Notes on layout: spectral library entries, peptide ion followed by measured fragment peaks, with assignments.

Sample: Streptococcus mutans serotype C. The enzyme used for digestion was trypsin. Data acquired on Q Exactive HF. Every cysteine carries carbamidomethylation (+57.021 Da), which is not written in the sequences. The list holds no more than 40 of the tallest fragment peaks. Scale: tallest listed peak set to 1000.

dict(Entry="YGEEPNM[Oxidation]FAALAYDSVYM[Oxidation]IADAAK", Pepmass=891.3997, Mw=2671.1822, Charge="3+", peak_mz=[185.129, 207.113, 212.105, 217.119, 217.144, 230.082, 289.189, 303.697, 313.152, 359.138, 475.252, 479.181, 506.203, 507.679, 588.338, 735.365, 834.431, 898.432, 944.541, 984.372, 1055.412, 1084.522, 1126.440, 1127.457, 1199.555, 1356.734, 1362.603, 1474.635], height=[213, 207, 201, 465, 700, 209, 243, 292, 176, 231, 221, 312, 195, 184, 325, 286, 708, 898, 254, 208, 297, 236, 1000, 304, 271, 238, 217, 264], ion=["int. AL", "", "", "", "", "", "y_3", "", "", "int. PNM[Oxidation]", "y_5", "b_4", "int. PNM[Oxidation]F", "", "y_6", "y_7", "y_8-CH4SO", "y_8", "", "b_8", "b_9", "y_10", "b_10", "", "y_11", "", "y_12", ""])
Reliability: 99%